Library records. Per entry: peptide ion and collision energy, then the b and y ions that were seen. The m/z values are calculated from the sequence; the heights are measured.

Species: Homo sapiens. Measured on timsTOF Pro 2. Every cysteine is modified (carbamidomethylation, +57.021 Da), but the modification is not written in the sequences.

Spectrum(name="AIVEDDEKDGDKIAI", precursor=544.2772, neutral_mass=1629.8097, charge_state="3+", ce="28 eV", mz=[316.223,413.239,552.283,609.796,616.366,658.304,674.317,714.846,723.852,731.393,780.394,859.488,988.531,1103.558,1218.585], intensity=[14,26,22,25,10,81,55,18,100,19,37,19,4,4,20], label=["y3","b4","y10^2","y11^2","y6","b12^2","y12^2","b13^2","y13^2","y7","y14^2","y8","y9","y10","y11"])

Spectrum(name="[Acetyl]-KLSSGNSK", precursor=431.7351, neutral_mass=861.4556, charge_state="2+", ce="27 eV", mz=[284.197,348.188,458.261,492.241,515.282,579.273,629.325,692.357,716.357], intensity=[8,7,6,12,2,100,6,74,8], label=["b2","y3","b4","y5","b5","y6","b6","y7","b7"])

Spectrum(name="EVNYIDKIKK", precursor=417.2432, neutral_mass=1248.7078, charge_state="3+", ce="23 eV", mz=[275.208,372.753,388.292,454.284,511.306,516.387,560.840,631.414,744.498], intensity=[39,46,61,39,100,27,31,49,47], label=["y2","y6^2","y3","y7^2","y8^2","y4","y9^2","y5","y6"])

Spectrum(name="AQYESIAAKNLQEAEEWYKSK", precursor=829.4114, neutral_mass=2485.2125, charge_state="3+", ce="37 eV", mz=[363.166,492.209,520.756,538.772,579.241,585.277,595.314,692.325,705.849,711.382,723.865,759.383,762.870,763.362,826.918,834.399,840.425,862.436,888.426,897.955,954.497,962.494,969.468,998.013,1040.505,1062.534,1076.537,1127.045,1144.066,1170.561,1297.606,1317.680,1524.733], intensity=[18,27,32,85,34,16,72,29,32,23,32,21,34,55,32,19,40,44,33,55,39,7,29,47,21,27,8,36,100,34,14,16,25], label=["b3","b4","y8^2","b10^2","b5","y9^2","b11^2","b6","y11^2","y5","b13^2","b14^2","y12^2","b7","y13^2","b8","y6","y14^2","b16^2","y15^2","y16^2","b9","y7","y17^2","y8","y18^2","b10","b19^2","y19^2","b20^2","y10","b12","y12"])

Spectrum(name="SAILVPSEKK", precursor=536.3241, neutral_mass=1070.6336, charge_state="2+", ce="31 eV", mz=[272.160,275.208,385.245,404.250,484.313,491.282,588.335,687.404,797.440,800.488,913.572], intensity=[85,10,11,11,8,14,100,57,3,99,10], label=["b3","y2","b4","y3","b5","y4","y5","y6","b8","y7","y8"])

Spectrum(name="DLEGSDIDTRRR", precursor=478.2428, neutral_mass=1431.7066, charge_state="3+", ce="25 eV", mz=[229.118,294.688,358.161,408.744,415.182,466.257,502.214,509.773,538.284,588.369,602.805], intensity=[12,12,9,21,4,21,17,17,81,9,100], label=["b2","y4^2","b3","y6^2","b4","y7^2","b5","y8^2","y9^2","y4","y10^2"])

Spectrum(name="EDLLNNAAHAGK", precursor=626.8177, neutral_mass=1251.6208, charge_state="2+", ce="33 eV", mz=[204.134,245.077,275.171,358.161,412.230,471.245,483.267,554.305,585.288,668.347,699.331,770.368,782.390,841.405,895.474,978.464,1008.559,1049.501,1106.522,1123.585], intensity=[3,16,13,26,14,13,15,11,6,34,12,9,100,2,37,14,5,3,4,5], label=["y2","b2","y3","b3","y4","b4","y5","y6","b5","y7","b6","b7","y8","b8","y9","b9","y10","b10","b11","y11"])

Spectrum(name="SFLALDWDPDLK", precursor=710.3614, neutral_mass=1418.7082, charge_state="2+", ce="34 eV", mz=[235.108,260.197,348.192,419.229,472.277,532.313,587.304,647.340,773.383,888.410,1001.494,1072.531,1185.615], intensity=[41,48,100,53,64,48,27,46,45,24,42,53,56], label=["b2","y2","b3","b4","y4","b5","y5","b6","y6","y7","y8","y9","y10"])

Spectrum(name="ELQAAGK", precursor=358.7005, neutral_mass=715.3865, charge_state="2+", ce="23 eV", mz=[204.134,275.171,346.208,371.193,474.267,587.351], intensity=[54,80,64,72,100,84], label=["y2","y3","y4","b3","y5","y6"])

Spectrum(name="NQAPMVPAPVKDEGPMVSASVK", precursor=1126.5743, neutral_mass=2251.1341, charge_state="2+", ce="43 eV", mz=[314.146,411.199,491.282,641.308,1133.614,1247.630,1443.751], intensity=[77,91,100,39,60,68,21], label=["b3","b4","y5","b6","b11","y12","y14"])